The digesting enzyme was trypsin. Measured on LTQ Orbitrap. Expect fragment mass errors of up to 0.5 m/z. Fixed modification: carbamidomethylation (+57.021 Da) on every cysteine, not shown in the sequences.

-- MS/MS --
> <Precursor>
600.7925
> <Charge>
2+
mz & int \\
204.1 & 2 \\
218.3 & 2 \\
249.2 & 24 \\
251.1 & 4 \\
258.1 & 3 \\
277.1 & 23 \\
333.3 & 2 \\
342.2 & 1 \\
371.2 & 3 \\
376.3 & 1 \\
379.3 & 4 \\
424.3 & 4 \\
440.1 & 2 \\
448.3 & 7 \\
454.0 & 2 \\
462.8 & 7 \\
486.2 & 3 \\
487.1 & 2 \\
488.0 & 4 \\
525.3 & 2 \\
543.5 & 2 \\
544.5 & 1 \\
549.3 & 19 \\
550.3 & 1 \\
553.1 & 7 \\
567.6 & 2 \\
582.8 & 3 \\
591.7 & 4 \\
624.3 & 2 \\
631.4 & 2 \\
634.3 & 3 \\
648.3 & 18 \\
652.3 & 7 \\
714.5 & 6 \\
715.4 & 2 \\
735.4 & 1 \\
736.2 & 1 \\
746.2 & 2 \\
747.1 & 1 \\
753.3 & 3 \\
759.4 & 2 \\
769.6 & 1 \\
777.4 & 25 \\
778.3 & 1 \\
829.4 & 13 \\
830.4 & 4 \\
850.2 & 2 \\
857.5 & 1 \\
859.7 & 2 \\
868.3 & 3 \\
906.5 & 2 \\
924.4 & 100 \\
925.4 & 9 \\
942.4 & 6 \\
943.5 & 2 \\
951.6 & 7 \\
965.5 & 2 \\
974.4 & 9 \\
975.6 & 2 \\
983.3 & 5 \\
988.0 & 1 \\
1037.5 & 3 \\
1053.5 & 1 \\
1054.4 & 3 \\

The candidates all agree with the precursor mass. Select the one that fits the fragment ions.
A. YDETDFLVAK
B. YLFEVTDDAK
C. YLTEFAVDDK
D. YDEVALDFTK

Answer B: YLFEVTDDAK. Tally of matched b and y ions: 5 for A, 17 for B, 5 for C and 2 for D.

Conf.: 0.99
Annotation:
mz,ion
924.4,y8+
777.4,y7+
249.2,a2+
277.1,b2+
549.3,y5+
648.3,y6+
925.4,y8+ isotope
553.1,b4+
448.3,y4+
652.3,b5+
462.8,y8++
983.3,b8+
424.3,b3+
753.3,b6+
1037.5,y9+
868.3,b7+
1054.4,b9+
634.3,b5-H2O+
333.3,y3+
624.3,a5+
759.4,y7-H2O+
778.3,y7+ isotope
550.3,y5+ isotope